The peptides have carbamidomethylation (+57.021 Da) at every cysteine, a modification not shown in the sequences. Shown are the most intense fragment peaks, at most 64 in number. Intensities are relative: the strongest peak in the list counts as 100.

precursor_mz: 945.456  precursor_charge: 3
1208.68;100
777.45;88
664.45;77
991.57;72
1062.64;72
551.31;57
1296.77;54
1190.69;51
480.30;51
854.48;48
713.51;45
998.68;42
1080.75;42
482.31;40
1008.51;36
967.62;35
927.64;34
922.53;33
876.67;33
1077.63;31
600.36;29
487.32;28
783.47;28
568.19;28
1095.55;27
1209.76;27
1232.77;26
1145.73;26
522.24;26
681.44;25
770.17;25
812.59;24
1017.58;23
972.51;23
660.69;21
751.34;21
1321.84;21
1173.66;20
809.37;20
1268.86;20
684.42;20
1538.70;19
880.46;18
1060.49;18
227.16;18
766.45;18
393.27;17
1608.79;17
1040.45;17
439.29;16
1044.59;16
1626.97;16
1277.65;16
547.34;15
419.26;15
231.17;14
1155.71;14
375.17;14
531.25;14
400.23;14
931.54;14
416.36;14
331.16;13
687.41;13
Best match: FAFGVDQDQSISNESFADVILASM[Oxidation]VK
Chance of being right: 99%
Molecular formula: C125H192N30O43S
Calculated monoisotopic mass: 2833.3480 Da
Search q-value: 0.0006
Order taken from the database: F1-V5, D6-D8, S12-N13, M24-K26
Assignments:
1208.68;100 b11
777.45;88 y7
664.45;77 y6
991.57;72 y9
1062.64;72 y10
551.31;57 y5
1296.77;54 y12
1190.69;51 b11-H2O
480.30;51 y4
854.48;48 unknown
713.51;45 y13^2+
998.68;42 unknown
1080.75;42 unknown
482.31;40 unknown
1008.51;36 b9
967.62;35 unknown
927.64;34 unknown
922.53;33 b17^2+
876.67;33 y8
1077.63;31 unknown
600.36;29 unknown
487.32;28 unknown
783.47;28 unknown
568.19;28 unknown
1095.55;27 b10
1209.76;27 y11
1232.77;26 unknown
1145.73;26 unknown
522.24;26 b5
681.44;25 unknown
770.17;25 b14^2+
812.59;24 unknown
1017.58;23 unknown
972.51;23 unknown
660.69;21 unknown
751.34;21 unknown
1321.84;21 unknown
1173.66;20 unknown
809.37;20 unknown
1268.86;20 unknown
684.42;20 unknown
1538.70;19 b14
880.46;18 b8
1060.49;18 unknown
227.16;18 unknown
766.45;18 unknown
393.27;17 y3
1608.79;17 b15-NH3 or y15-H2O
1040.45;17 unknown
439.29;16 unknown
1044.59;16 y10-H2O
1626.97;16 y15
1277.65;16 b12-H2O
547.34;15 unknown
419.26;15 unknown
231.17;14 unknown
1155.71;14 unknown
375.17;14 y3-H2O
531.25;14 unknown
400.23;14 unknown
931.54;14 unknown
416.36;14 unknown
331.16;13 unknown
687.41;13 unknown

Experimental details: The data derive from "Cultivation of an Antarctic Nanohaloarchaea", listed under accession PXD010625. Sample details: run type: fraction series; organism: Candidatus Nanohaloarchaeum antarcticus with Halorubrum lacusprofundi (enrichment co-culture); material: cells (whole cell protein extract); extract: SDS-PAGE gel slice, in-gel trypsin digest; fraction: gel slice 52-95 kDa. Proteins were subjected to digestion with trypsin. These spectra were measured on Orbitrap Fusion Lumos. Fragment masses are of low resolution, good to about 0.5 m/z.